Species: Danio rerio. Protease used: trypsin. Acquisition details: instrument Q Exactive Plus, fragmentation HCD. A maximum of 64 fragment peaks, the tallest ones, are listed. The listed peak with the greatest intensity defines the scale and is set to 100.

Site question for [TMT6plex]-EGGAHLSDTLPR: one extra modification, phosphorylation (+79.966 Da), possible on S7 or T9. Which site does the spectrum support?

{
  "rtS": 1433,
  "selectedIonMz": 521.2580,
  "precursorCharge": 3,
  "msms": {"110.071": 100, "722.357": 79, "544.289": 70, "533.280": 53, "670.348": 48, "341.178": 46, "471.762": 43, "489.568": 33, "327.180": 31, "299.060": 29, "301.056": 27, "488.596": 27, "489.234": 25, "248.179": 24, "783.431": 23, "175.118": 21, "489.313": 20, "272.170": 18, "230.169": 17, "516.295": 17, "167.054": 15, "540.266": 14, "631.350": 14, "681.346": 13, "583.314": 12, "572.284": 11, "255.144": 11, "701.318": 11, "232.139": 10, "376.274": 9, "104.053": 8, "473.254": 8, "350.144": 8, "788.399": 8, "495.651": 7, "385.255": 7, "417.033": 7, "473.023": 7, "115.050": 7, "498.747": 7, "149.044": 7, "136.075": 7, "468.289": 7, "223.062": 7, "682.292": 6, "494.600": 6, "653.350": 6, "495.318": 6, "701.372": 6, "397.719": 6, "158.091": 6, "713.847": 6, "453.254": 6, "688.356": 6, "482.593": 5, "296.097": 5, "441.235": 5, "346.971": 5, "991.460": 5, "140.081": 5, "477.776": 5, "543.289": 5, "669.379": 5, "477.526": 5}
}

It is on T9, making the peptide [TMT6plex]-EGGAHLSDT[Phospho]LPR. Fits T9, not S7: b7^2 at 441.235 and b8^2 at 498.747.

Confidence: firm, 99%
Identified fragments: y1 = 175.118, y2 = 272.170, y3 = 385.255, b3 = 473.254, b4 = 544.289, b5 = 681.346, b5^2 = 341.178, b6^2 = 397.719, b7^2 = 441.235, b8^2 = 498.747, y1-NH3 = 158.091, y2-NH3 = 255.144, y4-H3PO4 = 468.289, y5-H3PO4 = 583.314, y6-H3PO4 = 670.348, y7-H3PO4 = 783.431, b9-H3PO4^2 = 540.266, a4 = 516.295, a5 = 653.350, precursor-H3PO4^3 = 488.596, internal GG = 115.050, imm(H) = 110.071, whole tag = 230.169